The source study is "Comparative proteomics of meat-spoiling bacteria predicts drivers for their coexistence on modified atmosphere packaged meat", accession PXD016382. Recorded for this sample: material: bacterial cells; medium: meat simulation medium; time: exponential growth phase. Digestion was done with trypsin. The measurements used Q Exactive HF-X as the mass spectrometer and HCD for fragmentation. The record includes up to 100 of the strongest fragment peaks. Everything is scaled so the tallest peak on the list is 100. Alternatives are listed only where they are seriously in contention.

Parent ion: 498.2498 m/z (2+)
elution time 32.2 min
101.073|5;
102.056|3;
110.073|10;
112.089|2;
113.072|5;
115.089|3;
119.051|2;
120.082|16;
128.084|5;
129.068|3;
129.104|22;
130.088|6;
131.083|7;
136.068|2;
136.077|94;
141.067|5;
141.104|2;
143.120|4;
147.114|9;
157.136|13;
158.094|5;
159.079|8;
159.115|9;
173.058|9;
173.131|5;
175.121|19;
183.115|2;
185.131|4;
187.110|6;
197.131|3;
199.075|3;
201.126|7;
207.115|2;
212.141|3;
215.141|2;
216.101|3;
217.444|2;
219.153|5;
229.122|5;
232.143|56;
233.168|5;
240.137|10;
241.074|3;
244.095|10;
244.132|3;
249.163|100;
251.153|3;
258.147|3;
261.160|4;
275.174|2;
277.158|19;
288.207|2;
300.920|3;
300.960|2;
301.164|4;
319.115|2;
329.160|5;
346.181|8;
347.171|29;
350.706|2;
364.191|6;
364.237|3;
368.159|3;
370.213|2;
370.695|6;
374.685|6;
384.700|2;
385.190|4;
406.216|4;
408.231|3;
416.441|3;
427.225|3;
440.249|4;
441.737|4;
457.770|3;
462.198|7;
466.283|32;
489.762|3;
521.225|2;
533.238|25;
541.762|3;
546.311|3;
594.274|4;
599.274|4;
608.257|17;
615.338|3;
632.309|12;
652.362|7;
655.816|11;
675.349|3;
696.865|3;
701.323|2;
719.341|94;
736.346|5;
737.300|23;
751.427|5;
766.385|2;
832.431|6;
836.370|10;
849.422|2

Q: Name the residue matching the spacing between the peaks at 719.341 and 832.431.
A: Measured gap 113.090 versus residue mass 113.084: a match to leucine or isoleucine (L/I).

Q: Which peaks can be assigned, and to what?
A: a2 (249.163), y7 (719.341), immonium Y (136.077), y2 (232.143), y3 (347.171), y5 (533.238), b2 (277.158), y1 (175.121), y6 (632.309), int. SVA-H2O (240.137), int. N(deam)G (173.058), int. SV-CO (159.115), b3-H2O (346.181), int. IS (201.126), y4 (462.198), b3 (364.191), y8 (832.431), int. SV (187.110), y3-H2O (329.160), int. IS-CO (173.131), y1-NH3 (158.094), int. SVA (258.147), int. IS-H2O (183.115), immonium R-NH3 (112.089), y7-H2O (701.323)

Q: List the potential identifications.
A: YISVADN(deam)GR (0.99)

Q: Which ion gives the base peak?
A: That's a2 at m/z 249.163, in other words the first 2 residues (YI), charge 1+, minus CO.

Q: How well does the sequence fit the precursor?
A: The mass error is +13.1 ppm, as the calculated m/z is 498.2433.